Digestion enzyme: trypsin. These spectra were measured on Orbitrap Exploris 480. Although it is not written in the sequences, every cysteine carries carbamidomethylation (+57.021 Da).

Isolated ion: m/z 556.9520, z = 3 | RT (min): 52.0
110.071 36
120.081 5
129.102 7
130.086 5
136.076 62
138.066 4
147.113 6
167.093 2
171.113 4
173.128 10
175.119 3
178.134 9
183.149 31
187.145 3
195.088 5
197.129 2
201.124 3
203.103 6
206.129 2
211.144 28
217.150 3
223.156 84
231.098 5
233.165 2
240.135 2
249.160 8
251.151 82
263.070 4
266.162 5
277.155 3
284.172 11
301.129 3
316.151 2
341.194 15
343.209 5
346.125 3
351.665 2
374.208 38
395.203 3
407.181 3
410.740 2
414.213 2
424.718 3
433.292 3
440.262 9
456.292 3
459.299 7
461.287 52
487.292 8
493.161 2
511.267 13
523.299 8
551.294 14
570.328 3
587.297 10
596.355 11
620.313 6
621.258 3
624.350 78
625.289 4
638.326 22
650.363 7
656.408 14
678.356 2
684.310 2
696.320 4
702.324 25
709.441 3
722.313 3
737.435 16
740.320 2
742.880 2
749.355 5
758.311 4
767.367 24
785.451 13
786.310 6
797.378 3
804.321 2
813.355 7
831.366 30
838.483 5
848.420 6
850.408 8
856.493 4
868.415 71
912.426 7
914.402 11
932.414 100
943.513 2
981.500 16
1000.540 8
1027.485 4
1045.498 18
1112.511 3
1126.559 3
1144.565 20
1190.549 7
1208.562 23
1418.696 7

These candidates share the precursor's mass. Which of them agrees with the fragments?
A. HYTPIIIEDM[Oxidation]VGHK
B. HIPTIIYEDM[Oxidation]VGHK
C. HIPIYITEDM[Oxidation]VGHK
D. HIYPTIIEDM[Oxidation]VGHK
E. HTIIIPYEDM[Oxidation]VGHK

It's C: HIPIYITEDM[Oxidation]VGHK. Matched b and y fragment ions: 10 for A, 11 for B, 17 for C, 13 for D and 9 for E.

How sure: 99%
Fragment assignments: 147.113 -> y1+, 284.172 -> y2+, 341.194 -> y3+, 440.262 -> y4+, 587.297 -> y5+, 702.324 -> y6+, 351.665 -> y6++, 831.366 -> y7+, 932.414 -> y8+, 1045.498 -> y9+, 1208.562 -> y10+, 1418.696 -> y12+, 511.267 -> y13+++, 251.151 -> b2+, 461.287 -> b4+, 624.350 -> b5+, 737.435 -> b6+, 838.483 -> b7+, 129.102 -> y1-H2O+, 130.086 -> y1-NH3+, 266.162 -> y2-H2O+, 523.299 -> y5-CH4SO+, 638.326 -> y6-CH4SO+, 684.310 -> y6-H2O+, 767.367 -> y7-CH4SO+, 813.355 -> y7-H2O+, 407.181 -> y7-H2O++, 868.415 -> y8-CH4SO+, 914.402 -> y8-H2O+, 981.500 -> y9-CH4SO+, 1027.485 -> y9-H2O+, 1144.565 -> y10-CH4SO+, 1190.549 -> y10-H2O+, 410.740 -> b7-H2O++, 223.156 -> a2+, 433.292 -> a4+, 596.355 -> a5+, 709.441 -> a6+, 167.093 -> internal GH-CO, 183.149 -> internal IP-CO, 195.088 -> internal GH, 203.103 -> internal TE-CO, 211.144 -> internal IP, 231.098 -> internal TE, 249.160 -> internal IY-CO, 263.070 -> internal DM[Oxidation], 277.155 -> internal IY, 346.125 -> internal TED, 374.208 -> internal PIY, 487.292 -> internal IPIY, 493.161 -> internal TEDM[Oxidation], 110.071 -> imm H, 136.076 -> imm Y